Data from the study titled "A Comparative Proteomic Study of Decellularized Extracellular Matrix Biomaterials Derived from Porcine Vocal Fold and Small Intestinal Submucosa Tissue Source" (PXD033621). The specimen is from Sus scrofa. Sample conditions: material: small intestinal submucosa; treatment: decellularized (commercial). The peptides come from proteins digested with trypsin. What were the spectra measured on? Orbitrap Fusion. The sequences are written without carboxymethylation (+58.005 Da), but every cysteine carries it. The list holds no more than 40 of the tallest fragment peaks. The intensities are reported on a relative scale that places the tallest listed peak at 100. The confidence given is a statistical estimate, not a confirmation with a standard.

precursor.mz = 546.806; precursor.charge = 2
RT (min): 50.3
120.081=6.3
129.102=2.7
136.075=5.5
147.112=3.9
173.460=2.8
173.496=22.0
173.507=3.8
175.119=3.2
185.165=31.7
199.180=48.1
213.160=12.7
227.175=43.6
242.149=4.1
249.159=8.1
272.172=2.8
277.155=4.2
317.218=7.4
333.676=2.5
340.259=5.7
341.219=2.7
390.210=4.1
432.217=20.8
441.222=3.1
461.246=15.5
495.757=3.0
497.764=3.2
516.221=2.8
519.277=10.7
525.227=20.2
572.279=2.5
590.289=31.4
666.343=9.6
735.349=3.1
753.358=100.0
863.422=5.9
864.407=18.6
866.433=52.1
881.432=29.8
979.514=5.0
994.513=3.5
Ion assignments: y1 (175.119); y3 (390.210); y4 (461.246); y5 (590.289); y6 (753.358); y7 (866.433); y8 (979.514); b2 (227.175); b3 (340.259); y5-H2O (572.279); a2 (199.180); internal-IY-CO (249.159); internal-IY (277.155); internal-LIYQ[+0.9840] (519.277); Imm-Y (136.075)
ID: LLIYQ[+0.9840]ATNR (0.99)
Chemical formula: C49H81N13O15
Calculated mass: 1091.5975 Da
Cleavages seen: 7 of 8